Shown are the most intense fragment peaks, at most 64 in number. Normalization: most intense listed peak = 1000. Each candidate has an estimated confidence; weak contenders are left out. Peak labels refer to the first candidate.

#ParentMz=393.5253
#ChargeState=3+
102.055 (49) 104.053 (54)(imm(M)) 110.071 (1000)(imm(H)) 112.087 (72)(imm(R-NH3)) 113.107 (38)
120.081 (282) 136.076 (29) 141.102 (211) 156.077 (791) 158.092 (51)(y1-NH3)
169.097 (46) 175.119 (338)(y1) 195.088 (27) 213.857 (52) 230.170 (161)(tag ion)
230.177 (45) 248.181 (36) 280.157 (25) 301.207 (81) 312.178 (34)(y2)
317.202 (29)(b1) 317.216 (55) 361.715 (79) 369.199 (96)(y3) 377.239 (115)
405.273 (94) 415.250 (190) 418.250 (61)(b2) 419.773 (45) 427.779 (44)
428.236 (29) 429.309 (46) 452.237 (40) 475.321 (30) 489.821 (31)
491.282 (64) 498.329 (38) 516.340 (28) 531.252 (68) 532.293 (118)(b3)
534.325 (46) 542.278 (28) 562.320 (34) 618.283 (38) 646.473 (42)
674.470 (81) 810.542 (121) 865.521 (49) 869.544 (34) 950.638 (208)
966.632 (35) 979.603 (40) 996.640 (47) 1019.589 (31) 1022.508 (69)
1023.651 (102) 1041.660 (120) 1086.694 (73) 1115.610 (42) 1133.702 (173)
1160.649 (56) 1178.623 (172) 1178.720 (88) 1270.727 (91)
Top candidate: (+229.16)-STNM(+15.99)MGHR - low, 50%; or (+229.16)-STNMM(+15.99)GHR - low, 45%
Localization is not certain.
Source protein: Translocation protein SEC62 (SEC62, Q99442)
Position in protein: 36-43
Organism: Homo sapiens

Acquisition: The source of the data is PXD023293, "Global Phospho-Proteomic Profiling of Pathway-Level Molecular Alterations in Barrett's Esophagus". The biological source of the sample is Homo sapiens. Conditions of this sample: material: esophageal biopsy; multiplexed: Barrett's esophagus, paired adjacent normal and non-Barrett's control biopsies. Digestion enzyme: trypsin. Analysis was carried out on Q Exactive HF-X. Fragment peaks have been charge-reduced to 1+ wherever their charge could be determined.